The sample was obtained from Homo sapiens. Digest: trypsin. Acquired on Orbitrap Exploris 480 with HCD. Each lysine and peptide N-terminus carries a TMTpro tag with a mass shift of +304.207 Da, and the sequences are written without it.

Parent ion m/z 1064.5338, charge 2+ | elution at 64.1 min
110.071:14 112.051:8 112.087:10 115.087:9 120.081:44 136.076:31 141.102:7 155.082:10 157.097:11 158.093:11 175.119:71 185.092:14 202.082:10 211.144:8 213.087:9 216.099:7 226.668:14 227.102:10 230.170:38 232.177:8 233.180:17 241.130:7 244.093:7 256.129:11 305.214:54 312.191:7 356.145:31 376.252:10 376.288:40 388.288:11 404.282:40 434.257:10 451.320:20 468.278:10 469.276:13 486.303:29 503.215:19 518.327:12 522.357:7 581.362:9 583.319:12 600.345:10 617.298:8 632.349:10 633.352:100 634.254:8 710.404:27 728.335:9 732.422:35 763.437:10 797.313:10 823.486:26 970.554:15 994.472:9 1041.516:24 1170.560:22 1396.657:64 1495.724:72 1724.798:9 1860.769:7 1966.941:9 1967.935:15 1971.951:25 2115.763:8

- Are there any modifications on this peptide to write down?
  No modifications to list.

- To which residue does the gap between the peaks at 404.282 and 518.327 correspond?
  A difference of 114.045 is observed; it matches asparagine (N), residue mass 114.043.

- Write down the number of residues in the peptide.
  15 amino acid residues.

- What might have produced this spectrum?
  VNDVPEEFMYNPLTR
ID confidence: 0.99

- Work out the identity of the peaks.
  633.35 is b(3)+, 1495.72 is y(12)+, 175.12 is y(1)+, 1396.66 is y(11)+, 305.21 is intact tag, 120.08 is imm F, 376.29 is a(1)+, 404.28 is b(1)+, 732.42 is b(4)+, 136.08 is imm Y, 356.15 is int. PEE, 486.30 is y(4)+, 1041.52 is y(8)+, 1170.56 is y(9)+, 503.22 is int. PEEF, 469.28 is y(4)-NH3+, 583.32 is y(5)-NH3+, 518.33 is b(2)+, 158.09 is y(1)-NH3+, 227.10 is int. PE, 600.35 is y(5)+, 112.09 is imm R-NH3, 797.31 is int. PEEFMY, 1724.80 is y(14)+, 634.25 is int. PEEFM, 211.14 is int. PL, 312.19 is int. PLT

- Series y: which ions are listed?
  y1, y4, y5, y8, y9, y11, y12 and y14.